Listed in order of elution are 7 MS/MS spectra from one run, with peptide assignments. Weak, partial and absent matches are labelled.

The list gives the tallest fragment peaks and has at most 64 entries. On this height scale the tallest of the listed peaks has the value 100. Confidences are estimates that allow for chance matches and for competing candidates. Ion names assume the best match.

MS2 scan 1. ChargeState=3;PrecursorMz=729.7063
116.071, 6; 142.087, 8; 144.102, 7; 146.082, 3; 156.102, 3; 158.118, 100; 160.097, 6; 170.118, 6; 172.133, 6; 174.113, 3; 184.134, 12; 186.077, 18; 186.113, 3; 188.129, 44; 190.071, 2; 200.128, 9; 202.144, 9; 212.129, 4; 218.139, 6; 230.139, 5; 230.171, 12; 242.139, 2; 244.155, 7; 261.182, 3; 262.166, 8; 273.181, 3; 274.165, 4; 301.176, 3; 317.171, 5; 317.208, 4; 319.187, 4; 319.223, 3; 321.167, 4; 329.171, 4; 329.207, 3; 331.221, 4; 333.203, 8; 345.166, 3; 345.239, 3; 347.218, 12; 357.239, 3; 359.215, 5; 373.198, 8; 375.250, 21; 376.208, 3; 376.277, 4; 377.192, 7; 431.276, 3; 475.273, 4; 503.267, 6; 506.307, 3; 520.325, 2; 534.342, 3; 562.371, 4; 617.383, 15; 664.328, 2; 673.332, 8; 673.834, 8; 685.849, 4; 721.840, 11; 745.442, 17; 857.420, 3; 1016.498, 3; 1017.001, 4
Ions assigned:
376.277,y1
617.383,y4
745.442,y6
359.215,b1
503.267,b3
857.420,b7
664.328,b12++
721.840,b13++
244.155,y3-NH3++
331.221,a1
475.273,a3
230.171,whole tag
First choice: [+229.1629]-EGSPGAEGSP[+15.9949]GRDGAP[+15.9949]GAK[+229.1629]
Certainty: 20%
Alternatives: [+229.1629]-EGSP[+15.9949]GAEGSPGRDGAP[+15.9949]GAK[+229.1629] (prob. 15%)
These differ only in where the modification sits.

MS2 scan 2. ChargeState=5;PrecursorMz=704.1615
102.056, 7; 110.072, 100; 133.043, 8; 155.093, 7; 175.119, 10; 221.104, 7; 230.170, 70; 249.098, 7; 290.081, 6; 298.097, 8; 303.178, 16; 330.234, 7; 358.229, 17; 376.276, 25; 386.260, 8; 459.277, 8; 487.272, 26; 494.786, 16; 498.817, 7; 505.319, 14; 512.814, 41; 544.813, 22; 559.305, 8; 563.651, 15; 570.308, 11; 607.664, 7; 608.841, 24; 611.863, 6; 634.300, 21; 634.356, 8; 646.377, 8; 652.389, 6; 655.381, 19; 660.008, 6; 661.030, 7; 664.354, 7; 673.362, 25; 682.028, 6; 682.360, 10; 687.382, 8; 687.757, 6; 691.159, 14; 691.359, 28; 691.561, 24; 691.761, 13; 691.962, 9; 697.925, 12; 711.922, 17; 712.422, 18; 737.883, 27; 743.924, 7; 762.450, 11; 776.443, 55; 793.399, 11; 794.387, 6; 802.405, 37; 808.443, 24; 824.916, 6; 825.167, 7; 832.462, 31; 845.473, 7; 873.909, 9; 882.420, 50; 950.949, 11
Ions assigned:
376.276,y1
505.319,y2
634.356,y3
832.462,y5
494.786,y6++
559.305,y7++
608.841,y8++
673.362,y9++
737.883,y10++
802.405,y11++
882.420,y12++
950.949,y13++
358.229,b1
487.272,b2
544.813,b5++
687.382,b8++
743.924,b9++
808.443,b10++
664.354,y9-H2O++
793.399,y11-H2O++
873.909,y12-NH3++
570.308,b3-CH4SO
330.234,a1
459.277,a2
691.159,p-CH4SO^5
290.081,int(C[+57.0215]E)
298.097,int(HC[+57.0215])
102.056,immonium E
110.072,immonium H
133.043,immonium C(cam)
230.170,whole tag
691.359,p-CH4SO^5 iso1
691.561,p-CH4SO^5 iso2
691.761,p-CH4SO^5 iso3
First choice: [+229.1629]-QEM[+15.9949]PK[+229.1629]PTSLEHC[+57.0215]EEEVERPTEEK[+229.1629] with an M+1 precursor
Certainty: 95%

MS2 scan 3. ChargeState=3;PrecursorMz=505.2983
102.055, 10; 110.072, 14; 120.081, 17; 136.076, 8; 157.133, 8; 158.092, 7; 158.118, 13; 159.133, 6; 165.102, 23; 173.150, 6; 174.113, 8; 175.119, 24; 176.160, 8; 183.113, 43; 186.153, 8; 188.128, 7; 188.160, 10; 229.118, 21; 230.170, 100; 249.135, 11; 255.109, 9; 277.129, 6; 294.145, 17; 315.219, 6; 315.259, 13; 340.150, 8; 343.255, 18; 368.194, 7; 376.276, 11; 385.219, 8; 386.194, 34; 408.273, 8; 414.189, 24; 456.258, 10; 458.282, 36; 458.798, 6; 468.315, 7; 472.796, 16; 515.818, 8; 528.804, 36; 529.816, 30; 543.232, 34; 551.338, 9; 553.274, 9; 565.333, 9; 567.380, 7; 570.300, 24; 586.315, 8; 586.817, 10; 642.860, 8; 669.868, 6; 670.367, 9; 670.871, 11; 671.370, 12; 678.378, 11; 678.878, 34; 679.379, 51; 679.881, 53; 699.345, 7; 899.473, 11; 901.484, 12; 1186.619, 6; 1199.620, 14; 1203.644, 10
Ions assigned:
175.119,y1
385.219,y3
456.258,y4
570.300,y5
699.345,y6
528.804,y7++
586.315,y8++
343.255,b1
458.282,b2
408.273,b3++
472.796,b4++
529.816,b5++
565.333,b6++
158.092,y1-NH3
255.109,y2-NH3
368.194,y3-NH3
553.274,y5-NH3
315.259,a1
102.055,immonium E
230.170,whole tag
586.817,y8++ iso1
First choice: [+229.1629]-LDK[+229.1629]ENAID[-18.0106]R
Certainty: 45%
Alternatives: [+229.1629]-LDK[+229.1629]ENALD[-18.0106]R (prob. 45%)
The sequence fits with Ile and with Leu.

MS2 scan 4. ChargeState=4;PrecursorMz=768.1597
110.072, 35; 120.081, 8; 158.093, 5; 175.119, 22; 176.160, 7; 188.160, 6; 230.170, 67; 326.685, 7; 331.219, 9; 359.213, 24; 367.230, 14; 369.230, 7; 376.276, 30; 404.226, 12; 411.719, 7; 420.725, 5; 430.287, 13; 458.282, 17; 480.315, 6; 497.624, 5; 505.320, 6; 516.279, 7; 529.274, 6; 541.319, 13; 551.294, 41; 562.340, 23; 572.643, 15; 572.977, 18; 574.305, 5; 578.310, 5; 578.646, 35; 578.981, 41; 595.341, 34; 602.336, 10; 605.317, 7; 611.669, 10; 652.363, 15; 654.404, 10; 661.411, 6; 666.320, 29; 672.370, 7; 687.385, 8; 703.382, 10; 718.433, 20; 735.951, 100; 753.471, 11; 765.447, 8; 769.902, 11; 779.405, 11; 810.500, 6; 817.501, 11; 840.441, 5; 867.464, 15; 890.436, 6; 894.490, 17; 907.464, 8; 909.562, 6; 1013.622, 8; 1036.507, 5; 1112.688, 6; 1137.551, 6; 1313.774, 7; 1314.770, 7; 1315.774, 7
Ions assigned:
175.119,y1
404.226,y4
551.294,y5
666.320,y6
779.405,y7
907.464,y8
1036.507,y9
1137.551,y10
367.230,b1
480.315,b2
595.341,b3
652.363,b4
326.685,b4++
765.447,b5
894.490,b6
516.279,b7++
867.464,b11++
578.646,b11+++
611.669,b12+++
158.093,y1-NH3
890.436,y8-NH3
602.336,int(K[+229.1629]ED)
703.382,int(TK[+229.1629]ED)
110.072,immonium H
120.081,immonium F
230.170,whole tag
578.981,b11+++ iso1
First choice: [+229.1629]-HLDGIEHTK[+229.1629]EDVVTEQIDFSAAR with an M+1 precursor
Certainty: 99%

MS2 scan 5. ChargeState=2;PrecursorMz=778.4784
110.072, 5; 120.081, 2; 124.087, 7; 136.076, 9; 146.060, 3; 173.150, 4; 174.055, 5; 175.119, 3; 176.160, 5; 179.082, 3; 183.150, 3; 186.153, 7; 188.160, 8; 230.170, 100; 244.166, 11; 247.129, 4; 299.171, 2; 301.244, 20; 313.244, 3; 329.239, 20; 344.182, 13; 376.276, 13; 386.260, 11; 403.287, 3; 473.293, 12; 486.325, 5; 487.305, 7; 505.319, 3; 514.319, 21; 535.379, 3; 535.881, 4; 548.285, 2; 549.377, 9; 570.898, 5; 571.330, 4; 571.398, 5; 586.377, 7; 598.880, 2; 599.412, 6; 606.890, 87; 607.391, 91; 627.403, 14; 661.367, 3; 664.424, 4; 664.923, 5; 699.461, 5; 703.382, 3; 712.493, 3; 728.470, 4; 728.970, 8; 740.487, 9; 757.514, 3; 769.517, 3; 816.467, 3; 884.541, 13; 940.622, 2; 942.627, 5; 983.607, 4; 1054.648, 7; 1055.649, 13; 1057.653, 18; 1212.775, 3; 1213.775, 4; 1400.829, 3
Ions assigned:
376.276,y1
816.467,y4
329.239,b1
386.260,b2
514.319,b3
627.403,b4
740.487,b5
571.330,y3-NH3
301.244,a1
486.325,a3
599.412,a4
712.493,a5
230.170,whole tag
First choice: [+229.1629]-VGQLLK[+100.0160]DPK[+229.1629]
Certainty: 85%

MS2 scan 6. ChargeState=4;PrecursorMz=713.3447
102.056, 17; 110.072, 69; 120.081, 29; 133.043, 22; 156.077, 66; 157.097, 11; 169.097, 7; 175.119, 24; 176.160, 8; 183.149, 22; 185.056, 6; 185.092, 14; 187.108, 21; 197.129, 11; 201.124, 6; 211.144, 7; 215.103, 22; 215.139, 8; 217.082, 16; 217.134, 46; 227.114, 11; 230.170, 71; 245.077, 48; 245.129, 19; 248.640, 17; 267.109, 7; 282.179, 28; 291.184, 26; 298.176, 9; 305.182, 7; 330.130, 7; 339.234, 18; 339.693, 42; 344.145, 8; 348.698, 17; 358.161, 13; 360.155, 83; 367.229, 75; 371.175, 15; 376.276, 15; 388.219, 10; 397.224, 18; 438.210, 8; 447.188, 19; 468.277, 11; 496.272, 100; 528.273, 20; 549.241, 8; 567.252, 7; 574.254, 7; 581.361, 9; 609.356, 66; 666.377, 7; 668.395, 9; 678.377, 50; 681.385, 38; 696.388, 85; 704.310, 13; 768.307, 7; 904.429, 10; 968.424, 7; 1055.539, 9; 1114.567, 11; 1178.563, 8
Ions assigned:
175.119,y1
367.229,b1
496.272,b2
248.640,b2++
609.356,b3
305.182,b3++
696.388,b4
348.698,b4++
397.224,b5++
678.377,b4-H2O
339.693,b4-H2O++
388.219,b5-H2O++
339.234,a1
468.277,a2
581.361,a3
668.395,a4
157.097,int(SP-CO)
185.092,int(SP)
201.124,int(IS)
298.176,int(ISP)
102.056,immonium E
110.072,immonium H
230.170,whole tag
First choice: [+229.1629]-HEISPGHDGAWN[+0.9840]DSQLQEMAQLR with an M+1 precursor
Certainty: 30%
Alternatives: [+229.1629]-HEISPGHDGAWNDSQLQ[+0.9840]EMAQLR with an M+1 precursor (prob. 5%); [+229.1629]-HEISPGHDGAWNDSQLQEMAQ[+0.9840]LR with an M+1 precursor (prob. 5%)

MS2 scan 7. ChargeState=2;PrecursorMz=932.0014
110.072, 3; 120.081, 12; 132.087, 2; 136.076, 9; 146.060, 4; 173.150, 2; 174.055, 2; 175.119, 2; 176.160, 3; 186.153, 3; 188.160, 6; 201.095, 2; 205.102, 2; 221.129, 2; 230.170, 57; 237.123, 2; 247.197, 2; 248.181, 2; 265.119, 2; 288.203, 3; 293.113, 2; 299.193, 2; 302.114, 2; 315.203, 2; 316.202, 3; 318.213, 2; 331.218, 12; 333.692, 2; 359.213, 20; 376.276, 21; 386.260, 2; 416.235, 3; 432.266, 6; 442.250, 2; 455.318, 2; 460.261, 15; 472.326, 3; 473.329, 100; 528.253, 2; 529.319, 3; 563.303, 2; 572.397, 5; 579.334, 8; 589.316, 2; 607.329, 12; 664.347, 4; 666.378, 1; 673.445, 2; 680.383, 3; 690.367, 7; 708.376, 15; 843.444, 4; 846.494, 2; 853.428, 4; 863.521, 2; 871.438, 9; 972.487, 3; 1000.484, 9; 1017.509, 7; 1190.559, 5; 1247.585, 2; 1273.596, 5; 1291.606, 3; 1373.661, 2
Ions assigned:
376.276,y1
473.329,y2
572.397,y3
673.445,y4
863.521,y5
432.266,y5++
359.213,b1
460.261,b2
607.329,b3
708.376,b4
871.438,b5
1000.484,b6
1190.559,b7
1291.606,b8
455.318,y2-H2O
846.494,y5-NH3
442.250,b2-H2O
589.316,b3-H2O
690.367,b4-H2O
853.428,b5-H2O
1273.596,b8-H2O
331.218,a1
579.334,a3
680.383,a4
843.444,a5
972.487,a6
237.123,int(TY-CO)
265.119,int(TY)
293.113,int(YE)
120.081,immonium F
136.076,immonium Y
230.170,whole tag
First choice: [+229.1629]-ETFTYEW[+3.9949]TVPK[+229.1629]
Certainty: 90%

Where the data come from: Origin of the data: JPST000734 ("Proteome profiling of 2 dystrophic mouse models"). The specimen is from Mus musculus. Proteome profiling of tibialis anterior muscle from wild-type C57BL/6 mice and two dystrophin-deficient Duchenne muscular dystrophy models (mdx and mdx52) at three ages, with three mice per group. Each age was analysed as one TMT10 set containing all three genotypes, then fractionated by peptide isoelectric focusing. The sample: strain: C57BL/6 background; material: tibialis anterior muscle; health: mixed: healthy and Duchenne muscular dystrophy models; time: 16 weeks of age; multiplexed genotypes: wild type, mdx, mdx52 (3 mice each); fraction: IEF fraction 48. Cleavage enzyme: trypsin. Spectra from Q Exactive, fragmentation method HCD.